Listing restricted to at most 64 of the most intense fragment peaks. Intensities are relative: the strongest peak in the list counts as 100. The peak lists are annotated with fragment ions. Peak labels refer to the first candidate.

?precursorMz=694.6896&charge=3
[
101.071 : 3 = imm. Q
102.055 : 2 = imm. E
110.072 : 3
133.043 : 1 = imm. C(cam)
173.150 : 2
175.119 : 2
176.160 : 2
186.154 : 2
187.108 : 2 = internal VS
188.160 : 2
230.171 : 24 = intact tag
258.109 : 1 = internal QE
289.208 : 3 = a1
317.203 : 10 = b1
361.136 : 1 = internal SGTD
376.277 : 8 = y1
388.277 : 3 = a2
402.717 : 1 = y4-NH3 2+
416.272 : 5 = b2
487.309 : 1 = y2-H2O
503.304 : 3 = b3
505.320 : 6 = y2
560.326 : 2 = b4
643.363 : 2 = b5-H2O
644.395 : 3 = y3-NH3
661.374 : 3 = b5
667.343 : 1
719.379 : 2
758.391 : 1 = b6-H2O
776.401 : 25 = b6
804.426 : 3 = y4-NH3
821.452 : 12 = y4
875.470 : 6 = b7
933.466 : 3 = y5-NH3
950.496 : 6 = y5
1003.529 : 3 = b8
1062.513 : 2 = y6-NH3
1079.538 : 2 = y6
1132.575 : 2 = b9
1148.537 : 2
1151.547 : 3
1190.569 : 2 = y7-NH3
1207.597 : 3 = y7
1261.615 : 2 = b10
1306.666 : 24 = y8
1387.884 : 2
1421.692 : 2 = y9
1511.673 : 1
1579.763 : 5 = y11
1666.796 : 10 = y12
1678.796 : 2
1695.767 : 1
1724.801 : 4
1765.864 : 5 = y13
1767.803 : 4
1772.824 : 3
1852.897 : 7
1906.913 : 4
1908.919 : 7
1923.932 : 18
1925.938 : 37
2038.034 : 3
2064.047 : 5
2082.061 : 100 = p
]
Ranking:
  (tmt)-SVSGTDVQEEC(cam)REK(tmt)	near certain
Molecular formula: C79[13C]8H146N22[15N]2O32S
Monoisotopic mass: 2081.0465 Da
Precursor mass error: +0.2 ppm
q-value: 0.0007
Measured neutral mass: 2081.047 Da
Residues the ladder does not order: C11-R12

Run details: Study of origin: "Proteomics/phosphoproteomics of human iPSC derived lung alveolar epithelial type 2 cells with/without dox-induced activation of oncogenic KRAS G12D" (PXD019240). The sample under study is from Homo sapiens. Recorded for this sample: strain: iPSC line with NKX2-1 GFP and SFTPC tdTomato reporters; material: iPSC-derived alveolar epithelial type 2 cells; genotype: doxycycline-inducible KRAS G12D in AAVS1; extract: whole proteome; tmt mix: doxycycline vs vehicle. Protein cleavage by trypsin. The spectra were recorded on Q Exactive HF-X. The peak lists were processed by MaxQuant, which moves fragments of known charge to their 1+ m/z.